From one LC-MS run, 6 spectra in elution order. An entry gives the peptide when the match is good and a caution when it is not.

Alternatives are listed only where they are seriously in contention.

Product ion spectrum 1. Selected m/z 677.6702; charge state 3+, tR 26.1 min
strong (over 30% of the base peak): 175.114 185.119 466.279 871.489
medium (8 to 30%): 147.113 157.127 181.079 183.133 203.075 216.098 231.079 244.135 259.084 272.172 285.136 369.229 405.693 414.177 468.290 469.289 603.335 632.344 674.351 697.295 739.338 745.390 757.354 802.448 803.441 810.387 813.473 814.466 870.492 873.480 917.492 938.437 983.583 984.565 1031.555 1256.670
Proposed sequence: FHEEITPM(+15.99)LDGITNNRK
Chance of being right: 90%
Close rivals: nothing close
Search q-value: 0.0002; Protein: Rod cGMP-specific 3',5'-cyclic phosphodiesterase subunit alpha (Pde6a, P27664); Order not shown by the fragments: F1-H2, E4-T6, P7-L9, G11-I12, T13-R16
Fragment annotation: 147.113 -> y1 +K | 632.344 -> y5 | 802.448 -> y7 +GI | 917.492 -> y8 +D | 285.136 -> b2 +FH | 414.177 -> b3 +E | 757.354 -> b6 +EIT | 739.338 -> b6-H2O
Apparently also in the isolation window: LASQGDSIGSQLGPIHPPPR/3 at m/z 676.36, with 272.172 -> y2 | 466.279 -> y4 | 603.335 -> y5 | 813.473 -> y7 | 870.492 -> y8 | 983.583 -> y9

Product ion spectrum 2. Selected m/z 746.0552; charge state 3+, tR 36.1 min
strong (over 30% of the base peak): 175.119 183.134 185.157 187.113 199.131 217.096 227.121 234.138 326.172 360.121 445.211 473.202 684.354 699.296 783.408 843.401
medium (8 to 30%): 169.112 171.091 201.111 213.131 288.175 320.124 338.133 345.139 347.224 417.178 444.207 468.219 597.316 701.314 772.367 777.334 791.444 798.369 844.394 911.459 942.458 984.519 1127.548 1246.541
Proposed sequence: LVPDM(+15.99)IPEVVSEQVSSYLSK
Chance of being right: 90%
Close rivals: nothing close
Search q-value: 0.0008; Protein: Cytosolic non-specific dipeptidase (Cndp2, Q9D1A2); Order not shown by the fragments: L1-E8, S11-Q13, S16-Y17, S19-K20
Fragment annotation: 234.138 -> y2 +SK | 347.224 -> y3 +L | 597.316 -> y5 +SY | 684.354 -> y6 +S | 783.408 -> y7 +V | 1127.548 -> y10 +SEQ | 911.459 -> b8

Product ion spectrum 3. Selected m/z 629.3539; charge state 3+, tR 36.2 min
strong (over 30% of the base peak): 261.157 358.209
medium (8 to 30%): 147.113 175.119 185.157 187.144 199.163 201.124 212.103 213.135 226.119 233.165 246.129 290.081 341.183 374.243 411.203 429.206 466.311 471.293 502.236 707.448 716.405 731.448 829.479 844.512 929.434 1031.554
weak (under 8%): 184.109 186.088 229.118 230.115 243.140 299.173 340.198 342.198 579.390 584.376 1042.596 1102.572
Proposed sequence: LVEC(+57.02)IGQELIFLLPNK
Chance of being right: 99%
Close rivals: nothing close
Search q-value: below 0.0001; Protein: Retinal-specific phospholipid-transporting ATPase ABCA4 (Abca4, O35600); Order not shown by the fragments: L1-E3, I5-E8
Fragment annotation: 147.113 -> y1 +K | 261.157 -> y2 +N | 358.209 -> y3 +P | 471.293 -> y4 +L | 584.376 -> y5 +L | 731.448 -> y6 +F | 342.198 -> b3 +LVE | 502.236 -> b4 +C(+57.02) | 929.434 -> b8 | 340.198 -> y3-H2O | 341.183 -> y3-NH3 | 184.109 -> internal-PN-CO | 186.088 -> internal-GQ | 201.124 -> internal-VE-CO | 212.103 -> internal-PN | 229.118 -> internal-VE | 290.081 -> internal-EC(+57.02) | 299.173 -> internal-IGQ | 374.243 -> internal-LIF

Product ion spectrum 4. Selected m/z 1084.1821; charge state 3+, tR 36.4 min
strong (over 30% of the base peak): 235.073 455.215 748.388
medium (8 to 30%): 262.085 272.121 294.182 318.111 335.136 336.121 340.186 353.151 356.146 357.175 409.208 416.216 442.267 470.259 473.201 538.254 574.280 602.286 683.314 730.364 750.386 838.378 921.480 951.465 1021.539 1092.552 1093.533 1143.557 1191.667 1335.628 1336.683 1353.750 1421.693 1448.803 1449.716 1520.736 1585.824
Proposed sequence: SM(+15.99)TC(+57.02)PTTGIPEEMLTHIGSVASSVPLEDFK
Chance of being right: 90%
Close rivals: nothing close
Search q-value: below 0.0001; Protein: 2-oxoglutarate dehydrogenase-like, mitochondrial (Ogdhl, E9Q7L0); Order not shown by the fragments: S1-M2, C4-I9, P10-T15, H16-V20, S22-V24, P25-L26, F29-K30
Fragment annotation: 294.182 -> y2 +FK | 409.208 -> y3 +D | 538.254 -> y4 +E | 748.388 -> y6 +PL | 1021.539 -> y9 +SSV | 1092.552 -> y10 +A | 1585.824 -> y15 | 1143.557 -> y21++ | 235.073 -> b2 +SM(+15.99) | 336.121 -> b3 +T | 1421.693 -> b27++ | 730.364 -> y6-H2O | 1449.716 -> y27-NH3++ | 318.111 -> b3-H2O | 262.085 -> internal-TC(+57.02) | 340.186 -> internal-IPE | 356.146 -> internal-PEE | 357.175 -> internal-PTTG | 455.215 -> internal-PLED | 470.259 -> internal-PTTGI | 602.286 -> internal-PLEDF

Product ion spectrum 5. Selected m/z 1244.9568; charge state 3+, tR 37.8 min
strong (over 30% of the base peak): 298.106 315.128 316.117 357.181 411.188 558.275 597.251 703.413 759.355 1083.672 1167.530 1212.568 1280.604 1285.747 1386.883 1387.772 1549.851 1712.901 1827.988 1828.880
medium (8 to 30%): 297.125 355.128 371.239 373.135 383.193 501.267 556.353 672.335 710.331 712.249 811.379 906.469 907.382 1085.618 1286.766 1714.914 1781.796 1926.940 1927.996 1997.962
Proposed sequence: INEAFIEMATTEDAQAAVDYYTTTPALVFGKPVR
Chance of being right: 60%
Close rivals: nothing close
Fragment annotation: 371.239 -> y3 +PVR | 556.353 -> y5 +GK | 703.413 -> y6 +F | 1083.672 -> y10 | 1285.747 -> y12 +TT | 1549.851 -> y14 +YT | 1827.988 -> y16 +DY | 357.181 -> b3 +INE | 411.188 -> b4-NH3 | 315.128 -> internal-NEA

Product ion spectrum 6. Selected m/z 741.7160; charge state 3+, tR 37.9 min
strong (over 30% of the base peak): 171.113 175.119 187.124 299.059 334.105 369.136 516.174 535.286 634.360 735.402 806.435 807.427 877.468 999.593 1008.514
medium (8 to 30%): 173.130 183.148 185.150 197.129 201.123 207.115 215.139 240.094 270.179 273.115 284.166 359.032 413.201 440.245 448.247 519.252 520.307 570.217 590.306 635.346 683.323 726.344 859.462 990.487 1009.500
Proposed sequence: GLVSTLQSATEQMAATVSSSVR
Chance of being right: 90%
Close rivals: nothing close
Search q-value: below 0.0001; Protein: Enhancer of mRNA-decapping protein 4 (Edc4, Q3UJB9); Order not shown by the fragments: G1-L2, S4-Q12, S19-V21
Fragment annotation: 175.119 -> y1 +R | 448.247 -> y4 +SSV | 535.286 -> y5 +S | 634.360 -> y6 +V | 735.402 -> y7 +T | 806.435 -> y8 +A | 877.468 -> y9 +A | 1008.514 -> y10 +M | 171.113 -> b2 +GL | 270.179 -> b3 +V | 859.462 -> y9-H2O | 990.487 -> y10-H2O | 440.245 -> b5-H2O | 173.130 -> internal-TV-CO | 197.129 -> internal-TL-H2O | 201.123 -> internal-TV | 215.139 -> internal-TL

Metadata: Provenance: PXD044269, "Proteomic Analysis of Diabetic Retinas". The specimen is from Mus musculus. The study asks how diabetes changes the retinal proteome and O-glycoproteome in mice. Retinas from streptozotocin-induced diabetic and vehicle-treated control mice were taken 12 weeks after injection and analysed by global GeLC-MS/MS proteomics, with a separate O-glycan enriched workflow. Experimental condition: strain: C57BL/6J; material: retina; extract: global proteome (no glycan enrichment). Cleaved with trypsin. The mass spectrometer was LTQ Orbitrap Velos.